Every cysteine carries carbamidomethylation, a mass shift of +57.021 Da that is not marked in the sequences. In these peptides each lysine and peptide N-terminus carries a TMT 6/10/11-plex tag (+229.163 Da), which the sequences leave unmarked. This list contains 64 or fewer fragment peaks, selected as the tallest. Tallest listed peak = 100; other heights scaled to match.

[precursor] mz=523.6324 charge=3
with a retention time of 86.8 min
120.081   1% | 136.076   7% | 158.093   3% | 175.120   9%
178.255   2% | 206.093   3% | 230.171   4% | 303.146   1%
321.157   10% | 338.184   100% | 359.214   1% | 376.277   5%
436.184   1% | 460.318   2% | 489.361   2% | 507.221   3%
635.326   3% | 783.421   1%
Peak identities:
  376.277 y1
  489.361 y2
  359.214 b1
  635.326 b3
  120.081 immonium F
  230.171 cleaved tag
Possible sequences:
  EFEIGQM(ox)IK, 0.90
Molecular formula: C65[13C]8H119N13[15N]2O20S; Theoretical neutral mass: 1567.8686 Da; Precursor error: +4.3 ppm; Bond coverage: 4 of 8; Source protein: D-alanine--D-alanyl carrier protein ligase (dltA, B8FZF0); Protein positions: 458-466; Protein's organism: Desulfitobacterium hafniense; Neutral mass: 1567.875 Da

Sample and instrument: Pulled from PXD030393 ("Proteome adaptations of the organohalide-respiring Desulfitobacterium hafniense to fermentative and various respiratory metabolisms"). The material is from Desulfitobacterium hafniense DCB-2. Sample details: strain: DCB-2; material: cells; extract: OFF-Gel peptide fraction; fraction: 02. The protein sample was treated with trypsin for digestion. Spectra were acquired by HCD fragmentation; the instrument was Orbitrap Fusion Lumos.